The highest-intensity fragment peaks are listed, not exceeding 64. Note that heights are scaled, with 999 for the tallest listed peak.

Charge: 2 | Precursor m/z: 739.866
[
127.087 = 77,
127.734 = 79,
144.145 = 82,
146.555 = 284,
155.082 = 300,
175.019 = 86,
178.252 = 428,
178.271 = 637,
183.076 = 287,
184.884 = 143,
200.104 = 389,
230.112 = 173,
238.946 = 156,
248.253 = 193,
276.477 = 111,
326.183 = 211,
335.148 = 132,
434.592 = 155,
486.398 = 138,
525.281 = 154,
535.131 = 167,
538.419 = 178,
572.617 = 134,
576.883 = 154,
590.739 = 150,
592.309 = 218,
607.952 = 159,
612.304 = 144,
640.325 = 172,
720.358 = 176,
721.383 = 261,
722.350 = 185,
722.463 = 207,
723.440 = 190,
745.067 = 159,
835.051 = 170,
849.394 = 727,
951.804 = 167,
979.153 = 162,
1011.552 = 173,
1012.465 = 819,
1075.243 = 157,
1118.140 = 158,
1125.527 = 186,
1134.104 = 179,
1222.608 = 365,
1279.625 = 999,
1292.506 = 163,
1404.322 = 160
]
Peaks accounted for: y5 592.309; y6 720.358; y7 849.394; y8 1012.465; y10 1222.608; y11 1279.625; y11(2+) 640.325; b2 200.104; y2-18 230.112; b2-17 183.076; b6-18 612.304
Peptide call: AQGPLYEQRSTQT
How sure: very strong, 99%
Modified residues: none; Monoisotopic mass: 1477.7161 Da; Share of listed intensity explained: 39%; Backbone bonds with an ion: 6 of 12; Species: Homo sapiens; Precursor neutral mass: 1477.717 Da

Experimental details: Origin (species): Homo sapiens. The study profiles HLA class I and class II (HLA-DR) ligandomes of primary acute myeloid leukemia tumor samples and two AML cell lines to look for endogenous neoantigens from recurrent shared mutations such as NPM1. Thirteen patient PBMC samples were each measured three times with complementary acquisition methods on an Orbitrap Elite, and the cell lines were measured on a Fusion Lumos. Experimental condition: clinical group: acute myeloid leukemia; extract: HLA-bound peptides (immunoprecipitation). The peptides under study were measured in the absence of a protease digestion step. Which fragmentation method? HCD.